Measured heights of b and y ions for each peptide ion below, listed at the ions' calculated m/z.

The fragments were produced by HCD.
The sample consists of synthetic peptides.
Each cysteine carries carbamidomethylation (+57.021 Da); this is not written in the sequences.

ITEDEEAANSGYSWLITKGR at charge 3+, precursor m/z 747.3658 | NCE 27
215.1390 / 39 = b2+
232.1404 / 17 = y2+
459.2086 / 10 = b4+
461.2831 / 23 = y4+
480.7849 / 7 = y8++
574.3671 / 17 = y5+
590.8273 / 6 = y10++
634.3433 / 18 = y11++
687.4512 / 22 = y6+
691.3647 / 35 = y12++
726.8834 / 47 = y13++
762.4019 / 71 = y14++
826.9232 / 51 = y15++
873.5305 / 16 = y7+
891.4445 / 36 = y16++
948.9579 / 77 = y17++
960.5625 / 17 = y8+
1004.9786 / 30 = b18++
1013.4792 / 100 = y18++
1064.0031 / 77 = y19++
1180.6473 / 16 = y10+
1381.7223 / 10 = y12+
1452.7594 / 9 = y13+

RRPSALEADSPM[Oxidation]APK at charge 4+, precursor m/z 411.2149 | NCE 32
147.1128 / 12 = y1+
244.1656 / 28 = y2+
249.1508 / 2 = b4++
280.1490 / 18 = y5++
284.6693 / 8 = b5++
313.2095 / 1 = b2+
315.2027 / 14 = y3+
323.6651 / 3 = y6++
341.2114 / 23 = b6++
405.7327 / 77 = b7++
441.2512 / 31 = b8++
462.2381 / 9 = y4+
498.7647 / 100 = b9++
542.2807 / 13 = b10++
559.2908 / 30 = y5+
568.3314 / 1 = b5+
646.3229 / 7 = y6+
810.4581 / 1 = b7+

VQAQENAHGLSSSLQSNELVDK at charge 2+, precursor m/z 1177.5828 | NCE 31
147.1128 / 31 = y1+
228.1343 / 81 = b2+
262.1397 / 100 = y2+
299.1714 / 28 = b3+
361.2082 / 56 = y3+
427.2299 / 11 = b4+
474.2922 / 52 = y4+
556.2725 / 21 = b5+
603.3348 / 26 = y5+
670.3155 / 9 = b6+
717.3777 / 25 = y6+
741.3526 / 38 = b7+
775.8815 / 9 = b15++
804.4098 / 72 = y7+
807.4101 / 16 = y15++
819.3975 / 10 = b16++
876.4190 / 7 = b17++
878.4115 / 64 = b8+
899.9501 / 17 = y17++
935.4330 / 31 = b9+
940.9403 / 67 = b18++
964.4714 / 11 = y18++
1028.5007 / 13 = y19++
1045.5524 / 16 = y9+
1048.5171 / 60 = b10+
1064.0193 / 63 = y20++
1104.5300 / 12 = b21++
1128.0486 / 7 = y21++
1132.5845 / 20 = y10+
1135.5491 / 24 = b11+
1219.6165 / 27 = y11+
1222.5811 / 11 = b12+
1306.6486 / 46 = y12+
1309.6132 / 8 = b13+
1419.7325 / 18 = y13+
1422.6971 / 30 = b14+
1476.7540 / 86 = y14+
1550.7557 / 38 = b15+
1613.8130 / 49 = y15+
1637.7878 / 12 = b16+
1684.8501 / 15 = y16+
1751.8307 / 9 = b17+
1798.8929 / 12 = y17+
1927.9355 / 11 = y18+
1993.9574 / 6 = b19+

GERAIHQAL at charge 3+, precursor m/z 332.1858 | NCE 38
132.1019 / 39 = y1+
187.0713 / 10 = b2+
332.6799 / 38 = b6++
343.1725 / 65 = b3+
396.7092 / 9 = b7++
414.2096 / 71 = b4+
527.2936 / 100 = b5+
664.3525 / 95 = b6+

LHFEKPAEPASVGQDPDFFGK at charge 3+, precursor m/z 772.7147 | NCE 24
147.1128 / 4 = y1+
204.1343 / 21 = y2+
251.1503 / 100 = b2+
351.2027 / 17 = y3+
355.6790 / 2 = y6++
398.2187 / 19 = b3+
412.2267 / 2 = b7++
476.7480 / 19 = b8++
498.2711 / 14 = y4+
505.7325 / 3 = y9++
525.2744 / 13 = b9++
527.2612 / 12 = b4+
555.2667 / 10 = y10++
560.7929 / 46 = b10++
598.7828 / 5 = y11++
604.3090 / 53 = b11++
613.2980 / 2 = y5+
653.8431 / 50 = b12++
655.3562 / 8 = b5+
682.3539 / 22 = b13++
682.8277 / 73 = y13++
710.3508 / 81 = y6+
746.3832 / 17 = b14++
747.3490 / 8 = y14++
803.8966 / 36 = b15++
823.4461 / 6 = b7+
825.3777 / 24 = y7+
831.3939 / 8 = y16++
895.4414 / 5 = y17++
909.9365 / 7 = b17++
952.4887 / 40 = b8+
959.9627 / 7 = y18++
983.4707 / 6 = b18++
1010.4578 / 94 = y9+
1033.4969 / 62 = y19++
1057.0049 / 6 = b19++
1085.5156 / 2 = b20++
1102.0264 / 1 = y20++
1109.5262 / 16 = y10+
1120.5786 / 12 = b10+
1196.5582 / 23 = y11+
1207.6106 / 7 = b11+
1267.5953 / 5 = y12+
1306.6790 / 3 = b12+
1363.7004 / 2 = b13+
1364.6481 / 15 = y13+
1661.7805 / 1 = y16+

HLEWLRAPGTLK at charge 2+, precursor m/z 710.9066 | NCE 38
147.1128 / 29 = y1+
251.1503 / 100 = b2+
260.1969 / 10 = y2+
361.2445 / 3 = y3+
380.1928 / 11 = b3+
453.7509 / 2 = b7++
515.3188 / 25 = y5+
530.7880 / 2 = b9++
566.2722 / 7 = b4+
581.3118 / 8 = b10++
586.3559 / 9 = y6+
637.8538 / 2 = b11++
679.3562 / 3 = b5+
742.4570 / 10 = y7+
835.4573 / 9 = b6+
855.5411 / 14 = y8+
906.4944 / 4 = b7+
1041.6204 / 33 = y9+
1060.5687 / 3 = b9+
1161.6163 / 7 = b10+
1170.6630 / 74 = y10+
1274.7004 / 5 = b11+
1283.7471 / 36 = y11+

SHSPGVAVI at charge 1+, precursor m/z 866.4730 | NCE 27
225.0982 / 15 = b2+
312.1302 / 27 = b3+
466.2045 / 5 = b5+
555.3501 / 100 = y6+
565.2729 / 27 = b6+
636.3100 / 31 = b7+
642.3821 / 28 = y7+
735.3784 / 38 = b8+